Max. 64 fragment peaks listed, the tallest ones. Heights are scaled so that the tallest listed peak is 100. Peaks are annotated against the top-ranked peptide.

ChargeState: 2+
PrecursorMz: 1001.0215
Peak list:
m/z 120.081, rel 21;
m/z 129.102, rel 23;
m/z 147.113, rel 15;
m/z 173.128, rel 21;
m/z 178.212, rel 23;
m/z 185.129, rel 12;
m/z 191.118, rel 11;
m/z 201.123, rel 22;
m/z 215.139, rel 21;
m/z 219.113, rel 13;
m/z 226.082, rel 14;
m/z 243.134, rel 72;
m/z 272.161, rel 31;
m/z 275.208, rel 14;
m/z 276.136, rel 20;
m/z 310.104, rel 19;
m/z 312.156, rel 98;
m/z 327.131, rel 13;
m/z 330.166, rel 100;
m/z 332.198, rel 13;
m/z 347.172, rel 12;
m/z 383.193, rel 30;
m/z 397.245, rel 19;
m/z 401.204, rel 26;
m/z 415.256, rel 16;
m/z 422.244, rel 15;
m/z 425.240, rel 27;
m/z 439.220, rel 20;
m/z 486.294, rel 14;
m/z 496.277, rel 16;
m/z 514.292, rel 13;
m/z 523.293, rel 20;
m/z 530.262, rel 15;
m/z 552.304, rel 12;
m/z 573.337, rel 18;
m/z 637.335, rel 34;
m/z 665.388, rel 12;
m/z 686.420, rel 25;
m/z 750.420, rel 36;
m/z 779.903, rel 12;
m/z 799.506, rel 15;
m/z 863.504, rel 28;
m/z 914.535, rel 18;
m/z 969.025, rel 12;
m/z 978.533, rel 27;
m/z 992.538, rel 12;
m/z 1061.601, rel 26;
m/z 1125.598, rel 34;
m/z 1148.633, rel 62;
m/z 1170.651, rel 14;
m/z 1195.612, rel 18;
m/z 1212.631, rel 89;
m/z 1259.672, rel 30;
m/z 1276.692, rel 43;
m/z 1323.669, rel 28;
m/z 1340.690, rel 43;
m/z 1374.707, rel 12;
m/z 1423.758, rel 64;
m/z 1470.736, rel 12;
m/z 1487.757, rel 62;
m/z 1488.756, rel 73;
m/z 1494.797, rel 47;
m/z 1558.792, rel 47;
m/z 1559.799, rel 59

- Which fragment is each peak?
  147.113: y1
275.208: y2
422.244: y3
523.293: y4
637.335: y5
750.420: y6
863.504: y7
978.533: y8
1125.598: y9
1212.631: y10
1340.690: y11
1487.757: y12
1558.792: y13
779.903: y13++
243.134: b2
330.166: b3
514.292: b5
129.102: y1-H2O
573.337: y5-CH4SO
686.420: y6-CH4SO
799.506: y7-CH4SO
914.535: y8-CH4SO
1061.601: y9-CH4SO
1148.633: y10-CH4SO
1195.612: y10-NH3
1276.692: y11-CH4SO
1323.669: y11-NH3
1423.758: y12-CH4SO
1470.736: y12-NH3
1494.797: y13-CH4SO
312.156: b3-H2O
425.240: b4-H2O
496.277: b5-H2O
215.139: a2
486.294: a5
969.025: parent-CH4SO++
173.128: internal-SI-CO
185.129: internal-IA
191.118: internal-AF-CO
201.123: internal-SI
219.113: internal-AF
272.161: internal-SIA
276.136: internal-FQ
332.198: internal-IAF
347.172: internal-AFQ
401.204: internal-ESIA
120.081: imm. F
1488.756: y12 isotope
1559.799: y13 isotope

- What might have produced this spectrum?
  LESIAFQSFDILNTM[+15.9949]KK
Posterior probability: 99%

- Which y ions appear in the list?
  y1, y2, y3, y4, y5, y6, y7, y8, y9, y10, y11, y12 and y13.

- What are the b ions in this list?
  b2, b3 and b5.